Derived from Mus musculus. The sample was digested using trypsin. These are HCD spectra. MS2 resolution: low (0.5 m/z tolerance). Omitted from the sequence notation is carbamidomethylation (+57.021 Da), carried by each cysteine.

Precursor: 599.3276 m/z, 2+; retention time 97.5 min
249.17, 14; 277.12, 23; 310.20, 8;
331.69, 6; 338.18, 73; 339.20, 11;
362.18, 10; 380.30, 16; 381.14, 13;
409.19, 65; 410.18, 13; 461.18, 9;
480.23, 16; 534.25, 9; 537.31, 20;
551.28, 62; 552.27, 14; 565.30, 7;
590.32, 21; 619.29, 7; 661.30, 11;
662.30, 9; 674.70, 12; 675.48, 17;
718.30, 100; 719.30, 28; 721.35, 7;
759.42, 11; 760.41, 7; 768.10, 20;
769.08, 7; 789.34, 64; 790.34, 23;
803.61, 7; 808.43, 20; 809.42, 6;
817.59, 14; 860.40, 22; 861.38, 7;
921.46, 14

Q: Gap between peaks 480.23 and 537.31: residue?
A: Gap 57.08: glycine (G), residue mass 57.02.

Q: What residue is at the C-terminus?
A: Lysine, written K.

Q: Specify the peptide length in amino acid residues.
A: The peptide is 12 residues long.

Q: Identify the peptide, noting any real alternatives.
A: [Gln->pyro-Glu]-QLLAAGAEVNTK - almost certain, 99%

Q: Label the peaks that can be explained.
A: 310.20 a3; 338.18 b3; 362.18 y3; 409.19 b4; 410.18 b4 M+1; 461.18 y4; 480.23 b5; 537.31 b6; 661.30 y6; 718.30 y7; 789.34 y8; 790.34 y8 M+1; 808.43 a9; 860.40 y9; 861.38 y9 M+1